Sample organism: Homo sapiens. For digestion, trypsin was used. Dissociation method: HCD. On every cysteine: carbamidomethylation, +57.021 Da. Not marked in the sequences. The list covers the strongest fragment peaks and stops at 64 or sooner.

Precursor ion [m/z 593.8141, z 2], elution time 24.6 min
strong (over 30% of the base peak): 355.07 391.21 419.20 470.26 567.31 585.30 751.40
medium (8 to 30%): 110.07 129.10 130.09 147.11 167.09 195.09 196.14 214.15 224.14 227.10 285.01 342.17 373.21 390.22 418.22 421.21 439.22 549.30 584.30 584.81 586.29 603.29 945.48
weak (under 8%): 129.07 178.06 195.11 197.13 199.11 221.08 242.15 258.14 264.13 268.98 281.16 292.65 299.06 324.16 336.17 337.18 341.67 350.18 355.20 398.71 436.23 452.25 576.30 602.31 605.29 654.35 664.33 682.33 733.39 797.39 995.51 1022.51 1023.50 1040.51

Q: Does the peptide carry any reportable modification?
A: None to report.

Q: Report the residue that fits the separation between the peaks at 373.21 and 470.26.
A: A residue mass of 97.05, that of proline (P), matches the observed gap of 97.05.

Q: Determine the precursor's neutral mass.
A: Computed: 1185.614 Da. Method: (m/z − 1.00728) × 2.

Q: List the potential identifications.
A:
#1 QIGHPSPPPEK: confident

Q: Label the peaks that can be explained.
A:
567.31  y5
585.30  precursor-NH3²⁺
751.40  y7
419.20  b4-NH3
470.26  y4
418.22  b4-H2O
373.21  y3
584.81  precursor-H2O²⁺
167.09  GH-CO internal
110.07  imm. H
945.48  y9
421.21  PPPE internal
147.11  y1
214.15  a2
549.30  y5-H2O
130.09  y1-NH3
129.10  y1-H2O
224.14  b2-H2O
195.09  GH internal
227.10  PE internal
603.29  b6-NH3
654.35  y6
281.16  b3-H2O
602.31  b6-H2O
733.39  y7-H2O
436.23  b4
398.71  b8-H2O²⁺
452.25  y4-H2O
355.20  y3-H2O
605.29  PSPPPE internal
324.16  PPE internal
258.14  y2-H2O
1022.51  b10-H2O
242.15  b2
350.18  b7-H2O²⁺
195.11  PP internal
199.11  PE-CO internal
797.39  b8-NH3
1040.51  b10

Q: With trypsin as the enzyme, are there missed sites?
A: The peptide contains none.

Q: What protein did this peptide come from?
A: Tumor necrosis factor ligand superfamily member 6 (FASLG, P48023), residues 130 to 140.

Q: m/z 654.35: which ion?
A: The peak at m/z 654.35 comes from y6, that is, the last 6 residues (SPPPEK), charge 1+.